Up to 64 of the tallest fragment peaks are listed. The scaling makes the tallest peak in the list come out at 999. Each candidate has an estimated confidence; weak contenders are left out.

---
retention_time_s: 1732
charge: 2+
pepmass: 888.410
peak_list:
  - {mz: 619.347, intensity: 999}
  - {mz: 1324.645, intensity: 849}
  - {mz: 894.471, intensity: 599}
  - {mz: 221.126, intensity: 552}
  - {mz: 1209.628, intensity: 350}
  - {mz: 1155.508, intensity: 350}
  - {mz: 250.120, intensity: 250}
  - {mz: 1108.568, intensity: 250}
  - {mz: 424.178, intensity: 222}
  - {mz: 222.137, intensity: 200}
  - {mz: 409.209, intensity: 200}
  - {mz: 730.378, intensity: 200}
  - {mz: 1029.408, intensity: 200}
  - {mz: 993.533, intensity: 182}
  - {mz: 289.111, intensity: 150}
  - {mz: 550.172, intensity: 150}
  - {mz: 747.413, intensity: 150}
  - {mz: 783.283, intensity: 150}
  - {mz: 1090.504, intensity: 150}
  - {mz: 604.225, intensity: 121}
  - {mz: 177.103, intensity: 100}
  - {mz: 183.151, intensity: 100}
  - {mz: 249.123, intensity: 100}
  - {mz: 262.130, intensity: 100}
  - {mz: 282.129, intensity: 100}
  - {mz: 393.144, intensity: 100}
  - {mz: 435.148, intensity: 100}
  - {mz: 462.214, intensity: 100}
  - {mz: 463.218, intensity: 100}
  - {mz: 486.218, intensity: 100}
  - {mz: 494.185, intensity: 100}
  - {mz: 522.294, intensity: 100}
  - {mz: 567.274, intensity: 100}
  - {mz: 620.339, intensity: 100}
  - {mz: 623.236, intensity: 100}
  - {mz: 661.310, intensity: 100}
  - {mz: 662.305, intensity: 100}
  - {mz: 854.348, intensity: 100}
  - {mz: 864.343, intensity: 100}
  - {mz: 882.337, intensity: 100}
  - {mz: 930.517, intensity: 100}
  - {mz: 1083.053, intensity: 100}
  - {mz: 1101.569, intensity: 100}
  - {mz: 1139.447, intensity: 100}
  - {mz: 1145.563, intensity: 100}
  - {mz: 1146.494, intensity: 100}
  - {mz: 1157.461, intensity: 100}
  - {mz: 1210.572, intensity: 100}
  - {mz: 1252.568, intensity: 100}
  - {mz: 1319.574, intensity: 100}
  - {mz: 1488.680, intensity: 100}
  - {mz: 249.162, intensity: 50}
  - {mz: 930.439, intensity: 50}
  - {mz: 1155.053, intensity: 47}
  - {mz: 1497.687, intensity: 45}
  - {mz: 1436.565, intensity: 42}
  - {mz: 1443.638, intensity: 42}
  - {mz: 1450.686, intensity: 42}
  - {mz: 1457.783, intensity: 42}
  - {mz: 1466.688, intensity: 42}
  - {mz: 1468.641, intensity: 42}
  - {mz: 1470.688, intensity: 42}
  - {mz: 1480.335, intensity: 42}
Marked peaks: b3 289.111 | internal NYD 393.144 | y3 409.209 | b4-NH3 435.148 | internal TDVF 463.218 | internal NYDT 494.185 | y4 522.294 | b5-NH3 550.172 | y5 619.347 | y6-NH3 730.378 | y6 747.413 | b7 783.283 | a8 854.348 | b8-H2O 864.343 | b8 882.337 | y7 894.471 | y8 993.533 | b9 1029.408 | y9 1108.568 | b10-H2O 1139.447 | b10 1157.461 | y10 1209.628 | y11 1324.645 | y12-NH3 1470.688
Top candidate: SSNYDTDVFQPIFDK
Assignment confidence: 99%
Modified residues: none; Chemical formula: C80H114N18O28; Calculated mass: 1774.8050 Da; Share of listed intensity explained: 55%; Bond coverage: 10 of 14; Order not fixed by the main ion series: S1-N3, F13-K15

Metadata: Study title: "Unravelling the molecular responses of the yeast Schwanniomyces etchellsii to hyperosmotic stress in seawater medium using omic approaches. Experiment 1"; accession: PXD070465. Experimental condition: organism: Schwanniomyces etchellsii; strain: CECT 11406; material: yeast cells. The protease here was trypsin. Data acquired on TripleTOF 6600+.